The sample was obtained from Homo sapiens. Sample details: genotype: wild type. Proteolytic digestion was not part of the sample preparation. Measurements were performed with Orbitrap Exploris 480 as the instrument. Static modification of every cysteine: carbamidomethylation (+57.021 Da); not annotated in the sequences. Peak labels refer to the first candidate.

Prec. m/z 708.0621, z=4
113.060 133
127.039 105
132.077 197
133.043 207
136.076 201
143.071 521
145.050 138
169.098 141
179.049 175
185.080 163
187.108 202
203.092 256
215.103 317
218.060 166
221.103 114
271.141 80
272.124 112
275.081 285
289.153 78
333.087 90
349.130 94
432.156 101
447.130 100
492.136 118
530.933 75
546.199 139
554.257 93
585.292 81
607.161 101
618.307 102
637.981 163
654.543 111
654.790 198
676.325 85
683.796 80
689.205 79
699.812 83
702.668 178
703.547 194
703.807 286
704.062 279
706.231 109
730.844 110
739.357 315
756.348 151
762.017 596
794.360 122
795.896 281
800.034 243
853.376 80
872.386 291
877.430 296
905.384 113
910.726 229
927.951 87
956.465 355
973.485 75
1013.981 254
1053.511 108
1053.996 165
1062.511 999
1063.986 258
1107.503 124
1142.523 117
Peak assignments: 1062.511 -> y18++; 762.017 -> y19+++; 956.465 -> y16++; 215.103 -> b2; 739.357 -> y12++; 877.430 -> y14++; 872.386 -> y22+++; 703.807 -> prec-NH3++++; 275.081 -> internal-CN; 795.896 -> y13++; 704.062 -> prec-NH3++++ isotope; 1013.981 -> y17++; 800.034 -> y20+++; 910.726 -> y23+++; 133.043 -> C(cam) immonium; 187.108 -> a2; 136.076 -> Y immonium; 654.790 -> y22++++ isotope; 179.049 -> y1; 218.060 -> internal-GC; 1053.996 -> y18-NH3++; 637.981 -> y16+++; 546.199 -> b5; 1107.503 -> y9; 492.136 -> internal-GCNC; 1142.523 -> y19++; 272.124 -> b3; 654.543 -> y22++++; 730.844 -> y12-NH3++; 706.231 -> b6; 1053.511 -> y18-H2O++; 618.307 -> y10++; 432.156 -> b4; 447.130 -> internal-DGCN; 554.257 -> y9++; 333.087 -> internal-DGC; 927.951 -> y15++; 676.325 -> y17+++; 585.292 -> y14+++; 853.376 -> y21+++; 689.205 -> b6-NH3; 530.933 -> y13+++
Putative peptide: VDGCNCPDGTYLNQKGECVRKAQC [0.99]
Molecular formula: C112H181N37O41S4; Calculated mass: 2828.2099 Da; Precursor error: +3.3 ppm; From protein: Mucin-6 (MUC6, Q6W4X9); Protein positions: 698-721